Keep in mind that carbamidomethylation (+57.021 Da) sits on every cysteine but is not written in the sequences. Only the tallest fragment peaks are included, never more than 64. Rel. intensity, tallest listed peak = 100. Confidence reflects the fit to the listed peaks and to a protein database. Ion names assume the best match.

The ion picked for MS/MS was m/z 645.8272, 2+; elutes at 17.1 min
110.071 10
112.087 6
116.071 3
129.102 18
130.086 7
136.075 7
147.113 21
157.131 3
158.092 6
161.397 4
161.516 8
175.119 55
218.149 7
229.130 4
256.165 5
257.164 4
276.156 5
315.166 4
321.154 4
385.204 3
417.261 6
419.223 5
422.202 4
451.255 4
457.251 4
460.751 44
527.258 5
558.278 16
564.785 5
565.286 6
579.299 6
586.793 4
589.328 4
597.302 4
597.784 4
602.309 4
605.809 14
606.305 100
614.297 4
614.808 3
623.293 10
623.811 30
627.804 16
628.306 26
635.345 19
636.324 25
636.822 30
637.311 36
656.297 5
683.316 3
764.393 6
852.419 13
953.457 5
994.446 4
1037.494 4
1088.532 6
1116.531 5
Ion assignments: 175.12 y1+, 460.75 y7++, 637.31 precursor-NH3++, 636.82 precursor-H2O++, 628.31 a6+, 635.35 y5+, 558.28 y9-NH3++, 852.42 b8+, 136.08 immonium Y, 158.09 y1-NH3+, 764.39 y6+, 112.09 immonium R-NH3, 1088.53 a10+, 527.26 b5+, 656.30 b6+, 1116.53 b10+, 321.15 y2-NH3+, 586.79 y10-NH3++, 422.20 y3-NH3+
Candidate peptides:
- TGPDREPVTYR (99%)
Modified residues: none
Formula: C55H87N17O19
Precursor mass error: +2.7 ppm
Share of listed intensity explained: 44%
Backbone bonds with an ion: 5 of 10
From protein: Electron transfer oxidoreductase (FRAAL1031, Q0RRW9)
Taxon: Frankia alni
Measured neutral mass: 1289.640 Da
Residues whose order the peaks leave open: T1-D4, P7-V8, T9-Y10

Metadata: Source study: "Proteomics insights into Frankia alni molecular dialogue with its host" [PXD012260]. Sample species: Frankia alni ACN14a. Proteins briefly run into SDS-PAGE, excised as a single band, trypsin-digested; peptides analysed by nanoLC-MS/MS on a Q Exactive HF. Sample details: strain: ACN14a. The sample was digested using trypsin.